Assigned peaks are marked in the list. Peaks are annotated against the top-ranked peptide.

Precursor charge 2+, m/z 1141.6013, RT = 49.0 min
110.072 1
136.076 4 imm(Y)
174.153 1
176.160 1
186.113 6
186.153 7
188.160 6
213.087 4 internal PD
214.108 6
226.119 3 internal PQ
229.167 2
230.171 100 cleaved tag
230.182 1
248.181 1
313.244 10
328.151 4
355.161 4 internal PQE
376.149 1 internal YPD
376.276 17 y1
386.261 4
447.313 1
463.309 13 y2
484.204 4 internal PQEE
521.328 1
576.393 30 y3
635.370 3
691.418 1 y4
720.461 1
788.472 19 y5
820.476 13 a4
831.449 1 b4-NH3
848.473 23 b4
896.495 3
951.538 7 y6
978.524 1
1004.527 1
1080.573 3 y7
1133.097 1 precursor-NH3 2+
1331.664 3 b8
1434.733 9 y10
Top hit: [TMT6plex]-LNYK[Succinyl]PQEEYPDLSK[TMT6plex]
Confidence in the match: 85%
Other possibilities: none close
PTMs: a TMT 6/10/11-plex tag on the N-terminus, succinylation on K4 and a TMT 6/10/11-plex tag on K14; Calculated monoisotopic mass: 2281.1884 Da; Precursor mass error: -0.1 ppm; Intensity explained: 81%; Cleavages seen: 8 of 13; Protein's organism: Mus musculus; Precursor neutral mass: 2281.188 Da; Residues whose order the peaks leave open: L1-K4, P5-E7

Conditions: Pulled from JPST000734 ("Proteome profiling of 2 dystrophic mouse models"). Organism of origin: Mus musculus. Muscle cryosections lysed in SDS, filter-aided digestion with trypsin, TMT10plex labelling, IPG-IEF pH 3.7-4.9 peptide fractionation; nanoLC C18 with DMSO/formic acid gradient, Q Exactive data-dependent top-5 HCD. The sample: strain: C57BL/6 background; material: tibialis anterior muscle; health: mixed: healthy and Duchenne muscular dystrophy models; time: 80 weeks of age; multiplexed genotypes: wild type, mdx, mdx52 (3 mice each); fraction: IEF fraction 46. Peptides were generated by digestion with trypsin. Spectra from Q Exactive, fragmentation method HCD.